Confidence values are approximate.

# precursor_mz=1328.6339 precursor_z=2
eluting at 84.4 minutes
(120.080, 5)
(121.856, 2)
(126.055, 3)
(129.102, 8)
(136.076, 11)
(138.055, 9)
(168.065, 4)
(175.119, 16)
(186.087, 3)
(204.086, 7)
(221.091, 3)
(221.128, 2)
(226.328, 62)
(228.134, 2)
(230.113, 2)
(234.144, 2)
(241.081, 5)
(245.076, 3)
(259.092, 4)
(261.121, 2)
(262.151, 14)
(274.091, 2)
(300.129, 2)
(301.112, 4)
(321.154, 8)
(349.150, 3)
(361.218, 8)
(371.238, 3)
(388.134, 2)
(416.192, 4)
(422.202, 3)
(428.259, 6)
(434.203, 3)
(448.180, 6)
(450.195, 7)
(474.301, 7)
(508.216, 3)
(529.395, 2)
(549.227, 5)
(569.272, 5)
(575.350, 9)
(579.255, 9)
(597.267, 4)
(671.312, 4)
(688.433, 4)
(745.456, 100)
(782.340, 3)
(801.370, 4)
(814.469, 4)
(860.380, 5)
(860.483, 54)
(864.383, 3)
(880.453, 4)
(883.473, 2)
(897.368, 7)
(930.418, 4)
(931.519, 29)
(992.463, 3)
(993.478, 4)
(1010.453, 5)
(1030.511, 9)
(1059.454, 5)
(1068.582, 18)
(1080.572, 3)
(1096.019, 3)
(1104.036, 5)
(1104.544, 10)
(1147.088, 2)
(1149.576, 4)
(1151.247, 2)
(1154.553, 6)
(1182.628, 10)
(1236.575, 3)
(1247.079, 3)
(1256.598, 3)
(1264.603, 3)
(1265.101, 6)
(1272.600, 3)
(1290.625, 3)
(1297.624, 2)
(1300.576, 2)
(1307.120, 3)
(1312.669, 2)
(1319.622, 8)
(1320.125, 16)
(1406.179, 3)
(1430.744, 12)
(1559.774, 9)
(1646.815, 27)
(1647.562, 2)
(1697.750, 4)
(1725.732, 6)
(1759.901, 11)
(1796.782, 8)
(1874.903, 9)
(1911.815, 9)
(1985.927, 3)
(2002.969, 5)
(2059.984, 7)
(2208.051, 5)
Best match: GAGYTFGQDISETFNHAN[Deamidated]GLTLVSR (confident)
PTMs: deamidation on N18 | Formula: C116H174N32O40 | Precursor error: -1.2 ppm | Explained intensity: 71% | Cleavages seen: 22 of 24 | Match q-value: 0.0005 | Order not shown by the fragments: G1-A2, T13-F14
Assignments: 120.080 = imm(F) | 136.076 = imm(Y) | 175.119 = y1 | 186.087 = b3 | 221.091 = internal GY | 262.151 = y2 | 301.112 = internal GQD | 321.154 = a4 | 349.150 = b4 | 361.218 = y3 | 422.202 = a5 | 434.203 = internal TFGQ | 448.180 = internal FGQD | 450.195 = b5 | 474.301 = y4 | 569.272 = a6 | 575.350 = y5 | 579.255 = b6-H2O | 597.267 = b6 | 688.433 = y6 | 745.456 = y7 | 782.340 = b8 | 860.483 = y8 | 880.453 = y16++ | 897.368 = b9 | 931.519 = y9 | 992.463 = b10-H2O | 993.478 = y18-NH3++ | 1010.453 = b10 | 1030.511 = y19++ | 1068.582 = y10 | 1104.036 = y20++ | 1104.544 = y20++ isotope | 1154.553 = y21++ | 1182.628 = y11 | 1264.603 = y23++ | 1265.101 = y23++ isotope | 1312.669 = y12-NH3 | 1319.622 = prec-H2O++ | 1320.125 = prec-NH3++ | 1430.744 = y13 | 1559.774 = y14 | 1646.815 = y15 | 1697.750 = a16 | 1725.732 = b16 | 1759.901 = y16 | 1796.782 = b17 | 1874.903 = y17 | 1911.815 = b18 | 1985.927 = y18-NH3 | 2002.969 = y18 | 2059.984 = y19

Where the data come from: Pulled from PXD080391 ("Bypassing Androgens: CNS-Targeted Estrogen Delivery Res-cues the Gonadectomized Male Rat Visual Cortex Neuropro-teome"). The sample is from Rattus norvegicus. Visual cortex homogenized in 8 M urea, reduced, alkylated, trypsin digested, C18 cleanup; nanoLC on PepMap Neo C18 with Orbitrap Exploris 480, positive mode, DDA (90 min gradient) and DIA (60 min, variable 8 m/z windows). Recorded for this sample: strain: Brown Norway; material: visual cortex; treatment: orchiectomy. Cleavage enzyme: trypsin. MS/MS acquired on Orbitrap Exploris 480.